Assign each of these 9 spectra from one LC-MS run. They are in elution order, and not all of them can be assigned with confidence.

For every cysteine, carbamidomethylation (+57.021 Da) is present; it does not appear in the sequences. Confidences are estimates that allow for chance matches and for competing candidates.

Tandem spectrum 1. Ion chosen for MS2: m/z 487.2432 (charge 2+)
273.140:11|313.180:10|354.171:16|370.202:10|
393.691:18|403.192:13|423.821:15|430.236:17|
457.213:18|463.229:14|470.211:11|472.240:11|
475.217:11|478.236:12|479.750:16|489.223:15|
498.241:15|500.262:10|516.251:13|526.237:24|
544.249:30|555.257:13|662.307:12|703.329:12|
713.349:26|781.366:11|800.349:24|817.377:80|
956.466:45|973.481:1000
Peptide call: RNEGSPASR
Estimated confidence: 90%
Other contenders: -
Elemental formula: C37H64N16O15; Error: -1.9 ppm; Cleavages seen: 4 of 8; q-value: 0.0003; Source protein: Probable branched-chain-amino-acid aminotransferase (CCNA_03047, A0A0H3CDT0); Organism: Caulobacter vibrioides; Neutral mass: 972.472 Da
Annotated peaks:
mz,ion
430.236,y4
457.213,b4
478.236,parent-H2O++
516.251,a5
526.237,b5-H2O
544.249,b5
703.329,y7
781.366,b8-H2O
800.349,y8-NH3
817.377,y8
973.481,parent

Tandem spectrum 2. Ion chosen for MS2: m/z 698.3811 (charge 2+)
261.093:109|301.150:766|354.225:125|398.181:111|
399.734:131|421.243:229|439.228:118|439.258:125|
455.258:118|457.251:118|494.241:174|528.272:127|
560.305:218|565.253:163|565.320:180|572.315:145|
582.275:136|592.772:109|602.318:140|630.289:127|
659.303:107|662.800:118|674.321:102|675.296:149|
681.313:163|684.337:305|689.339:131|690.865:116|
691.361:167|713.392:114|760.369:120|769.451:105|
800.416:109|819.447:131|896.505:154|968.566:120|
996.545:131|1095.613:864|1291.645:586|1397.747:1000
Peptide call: LAAEGKAGVVAQPAN
Estimated confidence: 60%
Other contenders: -
Neutral mass: 1394.748 Da
Annotated peaks:
mz,ion
301.150,y3
896.505,b10
1095.613,b12

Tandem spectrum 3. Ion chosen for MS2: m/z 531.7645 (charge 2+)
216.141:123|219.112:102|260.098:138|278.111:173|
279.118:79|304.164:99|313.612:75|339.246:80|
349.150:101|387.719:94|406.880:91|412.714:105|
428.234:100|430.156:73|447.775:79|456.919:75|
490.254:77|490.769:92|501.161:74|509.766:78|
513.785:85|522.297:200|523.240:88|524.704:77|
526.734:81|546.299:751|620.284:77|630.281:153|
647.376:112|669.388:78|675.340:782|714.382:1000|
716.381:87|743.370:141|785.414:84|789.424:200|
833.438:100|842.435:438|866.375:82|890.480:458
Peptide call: GYGAPVEDVR
Estimated confidence: 90%
Other contenders: -
Elemental formula: C46H71N13O16; Error: +0.3 ppm; Cleavages seen: 3 of 9; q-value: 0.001; Source protein: ABC transporter ATP-binding protein (CCNA_01985, A0A0H3CAU5); Organism: Caulobacter vibrioides; Neutral mass: 1061.514 Da
Annotated peaks:
mz,ion
278.111,b3
349.150,b4
412.714,y8-H2O++
714.382,y6
785.414,y7
842.435,y8

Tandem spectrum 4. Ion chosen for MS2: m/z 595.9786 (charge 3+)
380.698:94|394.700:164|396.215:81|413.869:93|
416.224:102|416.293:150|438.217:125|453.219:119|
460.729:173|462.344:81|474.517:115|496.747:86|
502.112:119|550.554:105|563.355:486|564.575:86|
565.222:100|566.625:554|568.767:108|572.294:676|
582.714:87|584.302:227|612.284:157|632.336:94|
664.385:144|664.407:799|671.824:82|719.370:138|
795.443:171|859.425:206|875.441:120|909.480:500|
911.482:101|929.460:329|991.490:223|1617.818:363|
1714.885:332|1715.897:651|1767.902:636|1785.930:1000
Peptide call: AP[Oxidation]GKYVSGTNMTFVGLK
Estimated confidence: 99%
Other contenders: -
Elemental formula: C80H128N20O24S; Error: +0.5 ppm; Cleavages seen: 8 of 16; Source protein: Cytochrome c2 (CCNA_03030, A0A0H3CC26); Organism: Caulobacter vibrioides; Neutral mass: 1784.914 Da
Annotated peaks:
mz,ion
416.293,y4
563.355,y5
612.284,b12++
632.336,b6
664.407,y6
719.370,b7
795.443,y7
859.425,b9-H2O
909.480,y8
991.490,b10
1714.885,y16
1715.897,y16 isotope
1785.930,parent

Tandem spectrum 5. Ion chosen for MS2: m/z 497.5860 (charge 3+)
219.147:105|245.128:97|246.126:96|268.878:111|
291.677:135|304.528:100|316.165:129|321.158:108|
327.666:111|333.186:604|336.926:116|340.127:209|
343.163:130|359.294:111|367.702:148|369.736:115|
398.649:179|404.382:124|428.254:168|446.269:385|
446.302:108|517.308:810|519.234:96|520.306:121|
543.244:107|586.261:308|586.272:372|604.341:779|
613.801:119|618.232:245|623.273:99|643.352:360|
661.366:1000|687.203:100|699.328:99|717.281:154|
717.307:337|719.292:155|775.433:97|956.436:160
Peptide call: VFSHDMIGSALASR
Estimated confidence: 99%
Other contenders: -
Elemental formula: C64H103N19O20S; Error: +1.0 ppm; Cleavages seen: 7 of 13; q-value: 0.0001; Source protein: UPF0178 protein CCNA_01273 (CCNA_01273, B8H4A1); Organism: Caulobacter vibrioides; Neutral mass: 1489.736 Da
Annotated peaks:
mz,ion
219.147,a2
245.128,y2-NH3
316.165,b3-H2O
333.186,y3
340.127,int(SHD)
428.254,y4-H2O
446.269,y4
517.308,y5
586.261,b5
604.341,y6
613.801,y12-H2O++
643.352,y7-H2O
661.366,y7
717.307,b6
956.436,b9-H2O

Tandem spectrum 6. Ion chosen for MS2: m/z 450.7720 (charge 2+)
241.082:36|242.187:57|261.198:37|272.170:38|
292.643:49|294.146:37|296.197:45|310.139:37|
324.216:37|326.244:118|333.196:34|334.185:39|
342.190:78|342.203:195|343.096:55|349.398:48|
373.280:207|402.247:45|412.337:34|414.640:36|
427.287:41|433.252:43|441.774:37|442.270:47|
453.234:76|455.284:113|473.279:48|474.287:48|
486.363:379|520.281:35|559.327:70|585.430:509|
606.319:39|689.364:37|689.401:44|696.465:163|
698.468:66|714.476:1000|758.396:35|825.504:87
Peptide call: GEEVLLIK
Estimated confidence: 99%
Other contenders: -
Elemental formula: C41H73N9O13; Error: -3.7 ppm; Cleavages seen: 4 of 7; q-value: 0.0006; Source protein: ADP-ribose pyrophosphatase, nudix family (CCNA_03493, A0A0H3CCE5); Organism: Caulobacter vibrioides; Neutral mass: 899.529 Da
Annotated peaks:
mz,ion
242.187,y2-H2O
326.244,int(VLL)
342.203,int(EVL)
373.280,y3
441.774,parent-H2O++
455.284,int(EVLL)
486.363,y4
585.430,y5
696.465,y6-H2O
714.476,y6
825.504,y7-H2O

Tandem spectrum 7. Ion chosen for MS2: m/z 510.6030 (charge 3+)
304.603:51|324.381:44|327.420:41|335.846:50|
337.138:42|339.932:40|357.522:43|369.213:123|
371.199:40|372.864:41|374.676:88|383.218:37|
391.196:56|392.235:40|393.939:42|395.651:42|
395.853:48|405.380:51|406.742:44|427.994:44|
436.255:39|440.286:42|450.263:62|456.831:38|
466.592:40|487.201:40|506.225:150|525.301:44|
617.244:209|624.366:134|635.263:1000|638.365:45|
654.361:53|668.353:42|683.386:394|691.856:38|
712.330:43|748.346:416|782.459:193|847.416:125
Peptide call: WKPSLAVIEDESR
Estimated confidence: 90%
Other contenders: -
Elemental formula: C68H108N18O22; Error: -0.9 ppm; Cleavages seen: 5 of 12; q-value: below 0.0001; Source protein: 1-deoxy-D-xylulose 5-phosphate reductoisomerase (dxr, B8GWR7); Organism: Caulobacter vibrioides; Neutral mass: 1528.787 Da
Annotated peaks:
mz,ion
369.213,int(PSLA)
374.676,y6++
383.218,b7-NH3++
391.196,y3
487.201,int(IEDE)
506.225,y4
617.244,y5-H2O
635.263,y5
683.386,b6
748.346,y6
782.459,b7
847.416,y7

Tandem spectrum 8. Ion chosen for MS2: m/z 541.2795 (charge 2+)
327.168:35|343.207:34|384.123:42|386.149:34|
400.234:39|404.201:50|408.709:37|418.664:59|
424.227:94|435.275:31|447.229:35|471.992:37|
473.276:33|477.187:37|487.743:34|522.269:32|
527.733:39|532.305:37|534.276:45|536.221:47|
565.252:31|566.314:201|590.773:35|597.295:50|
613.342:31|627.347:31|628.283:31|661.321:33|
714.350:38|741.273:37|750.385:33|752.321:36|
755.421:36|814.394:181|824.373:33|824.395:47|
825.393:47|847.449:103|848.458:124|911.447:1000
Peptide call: GIPTM[Oxidation]MLFR
Estimated confidence: 95%
Other contenders: -
Elemental formula: C48H80N12O12S2; Error: -1.4 ppm; Cleavages seen: 4 of 8; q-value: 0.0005; Source protein: Thioredoxin (CCNA_03653, A0A0H3CDN9); Organism: Caulobacter vibrioides; Neutral mass: 1080.544 Da
Annotated peaks:
mz,ion
435.275,y3
447.229,y7-H2O++
477.187,int(PTM[Oxidation]M)
566.314,y4
814.394,y6
847.449,y7-CH4SO
911.447,y7

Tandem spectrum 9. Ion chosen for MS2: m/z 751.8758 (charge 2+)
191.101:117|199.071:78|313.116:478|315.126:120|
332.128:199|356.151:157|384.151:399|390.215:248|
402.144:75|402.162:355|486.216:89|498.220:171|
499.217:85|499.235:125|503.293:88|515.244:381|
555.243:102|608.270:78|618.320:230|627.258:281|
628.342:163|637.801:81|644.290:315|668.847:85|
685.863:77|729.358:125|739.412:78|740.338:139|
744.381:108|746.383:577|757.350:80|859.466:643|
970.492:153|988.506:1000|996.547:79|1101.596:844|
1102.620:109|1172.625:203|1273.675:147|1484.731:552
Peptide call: DNTALEIQDLWGK
Estimated confidence: 99%
Other contenders: -
Elemental formula: C66H103N17O23; Error: -2.8 ppm; Cleavages seen: 9 of 12; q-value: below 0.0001; Source protein: TonB-dependent receptor (CCNA_00138, A0A0H3C625); Organism: Caulobacter vibrioides; Neutral mass: 1501.737 Da
Annotated peaks:
mz,ion
313.116,b3-H2O
384.151,b4-H2O
390.215,y3
402.162,b4
486.216,int(EIQD)
498.220,b5-NH3
503.293,y4
515.244,b5
618.320,y5
627.258,b6-NH3
628.342,y11-H2O++
644.290,b6
729.358,y6-NH3
740.338,b7-NH3
746.383,y6
859.466,y7
970.492,y8-H2O
988.506,y8
1101.596,y9
1172.625,y10
1273.675,y11

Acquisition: Species of origin: Caulobacter vibrioides NA1000. Sample conditions: strain: NA1000; medium: PYE. The sample was digested using trypsin. Mass spectrometer used: timsTOF Pro.